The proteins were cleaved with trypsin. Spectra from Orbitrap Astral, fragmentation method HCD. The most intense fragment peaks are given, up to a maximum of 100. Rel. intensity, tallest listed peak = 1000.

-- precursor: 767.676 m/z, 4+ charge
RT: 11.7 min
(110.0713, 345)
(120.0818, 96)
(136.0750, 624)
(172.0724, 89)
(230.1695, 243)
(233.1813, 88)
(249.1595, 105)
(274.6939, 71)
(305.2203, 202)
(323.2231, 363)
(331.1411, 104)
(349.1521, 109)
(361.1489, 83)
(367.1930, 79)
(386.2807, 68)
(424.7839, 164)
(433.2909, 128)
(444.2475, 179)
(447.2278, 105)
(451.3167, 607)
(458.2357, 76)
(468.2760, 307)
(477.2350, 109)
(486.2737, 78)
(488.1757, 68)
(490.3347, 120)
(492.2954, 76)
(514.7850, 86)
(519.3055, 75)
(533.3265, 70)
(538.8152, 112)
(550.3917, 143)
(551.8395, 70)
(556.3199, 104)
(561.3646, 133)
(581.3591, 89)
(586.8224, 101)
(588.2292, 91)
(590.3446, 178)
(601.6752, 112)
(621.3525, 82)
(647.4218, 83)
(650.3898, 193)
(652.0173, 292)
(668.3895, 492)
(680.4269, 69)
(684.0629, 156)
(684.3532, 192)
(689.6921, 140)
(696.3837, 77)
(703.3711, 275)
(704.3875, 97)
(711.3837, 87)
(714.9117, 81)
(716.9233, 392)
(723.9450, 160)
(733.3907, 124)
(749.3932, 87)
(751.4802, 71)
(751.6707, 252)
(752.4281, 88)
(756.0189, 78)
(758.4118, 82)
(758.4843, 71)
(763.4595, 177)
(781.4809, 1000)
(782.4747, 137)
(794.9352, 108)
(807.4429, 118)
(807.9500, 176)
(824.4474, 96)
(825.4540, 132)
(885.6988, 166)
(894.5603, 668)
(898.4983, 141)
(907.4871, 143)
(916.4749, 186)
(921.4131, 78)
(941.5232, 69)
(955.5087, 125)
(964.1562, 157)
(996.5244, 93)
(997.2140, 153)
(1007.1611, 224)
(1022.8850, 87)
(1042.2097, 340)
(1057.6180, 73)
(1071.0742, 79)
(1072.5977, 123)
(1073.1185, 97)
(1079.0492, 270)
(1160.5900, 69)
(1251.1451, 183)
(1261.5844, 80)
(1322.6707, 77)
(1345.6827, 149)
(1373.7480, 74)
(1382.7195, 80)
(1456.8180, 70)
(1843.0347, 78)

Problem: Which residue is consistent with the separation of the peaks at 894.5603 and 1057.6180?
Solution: Spacing 163.0577 -> tyrosine (Y), residue mass 163.0633.

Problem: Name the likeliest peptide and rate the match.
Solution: [TMTpro]-YISLIYTNYEAGK[TMTpro]DDYVK[TMTpro] (prob. 0.99)

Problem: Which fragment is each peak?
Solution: {"451.32": "y1", "550.39": "y2", "716.92": "y7++", "752.43": "y8++", "898.50": "y10++", "955.51": "y11++", "468.28": "b1", "581.36": "b2", "668.39": "b3", "781.48": "b4", "894.56": "b5", "1057.62": "b6", "807.95": "y9-H2O++", "1079.05": "y13-NH3++", "650.39": "b3-H2O", "763.46": "b4-H2O", "1251.15": "b16-NH3++", "561.36": "internal AGK[TMTpro]", "136.08": "Y immonium"}

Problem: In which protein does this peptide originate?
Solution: Glutathione S-transferase P (GSTP1, P09211), residues 104 to 121.

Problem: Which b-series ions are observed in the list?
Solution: b1, b2, b3, b4, b5 and b6.

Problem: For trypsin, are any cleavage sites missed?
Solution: 1, after K13.

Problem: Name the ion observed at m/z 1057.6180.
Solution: The m/z 1057.6180 peak is b6, meaning the first 6 residues (YISLIY), charge 1+.